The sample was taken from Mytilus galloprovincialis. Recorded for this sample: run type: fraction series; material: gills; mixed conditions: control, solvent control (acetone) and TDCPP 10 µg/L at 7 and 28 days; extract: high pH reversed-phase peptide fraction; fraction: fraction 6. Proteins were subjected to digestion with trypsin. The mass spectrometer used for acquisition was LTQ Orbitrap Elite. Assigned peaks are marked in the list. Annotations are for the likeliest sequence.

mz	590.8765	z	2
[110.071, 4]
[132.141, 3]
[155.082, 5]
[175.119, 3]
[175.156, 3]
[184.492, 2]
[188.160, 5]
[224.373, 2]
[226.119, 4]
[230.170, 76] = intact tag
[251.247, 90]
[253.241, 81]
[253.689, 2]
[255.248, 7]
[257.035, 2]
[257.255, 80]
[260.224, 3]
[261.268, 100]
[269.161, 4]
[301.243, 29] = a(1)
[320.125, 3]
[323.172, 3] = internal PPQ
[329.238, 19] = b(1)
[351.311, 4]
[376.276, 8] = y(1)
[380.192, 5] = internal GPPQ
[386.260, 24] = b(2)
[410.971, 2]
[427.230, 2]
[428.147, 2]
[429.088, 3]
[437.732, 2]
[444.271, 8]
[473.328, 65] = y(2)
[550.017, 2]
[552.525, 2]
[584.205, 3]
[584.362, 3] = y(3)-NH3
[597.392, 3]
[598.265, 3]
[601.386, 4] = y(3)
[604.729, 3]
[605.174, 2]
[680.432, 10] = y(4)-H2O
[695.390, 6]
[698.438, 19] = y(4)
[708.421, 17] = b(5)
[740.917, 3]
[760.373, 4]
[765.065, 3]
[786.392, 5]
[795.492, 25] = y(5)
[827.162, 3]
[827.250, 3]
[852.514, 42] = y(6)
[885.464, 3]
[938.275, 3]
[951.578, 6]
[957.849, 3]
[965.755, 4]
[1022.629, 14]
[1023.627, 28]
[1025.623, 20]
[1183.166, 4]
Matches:
  [TMT6plex]-VGPPQPK[TMT6plex]: 99%
PTMs: a TMT 6/10/11-plex tag on the N-terminus and a TMT 6/10/11-plex tag on K7
Elemental formula: C49[13C]8H95N11[15N]2O13
Monoisotopic mass: 1179.7381 Da
Error: +0.3 ppm
Intensity explained: 39%
Bonds covered: 6 of 6
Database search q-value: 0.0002
Precursor neutral mass: 1179.738 Da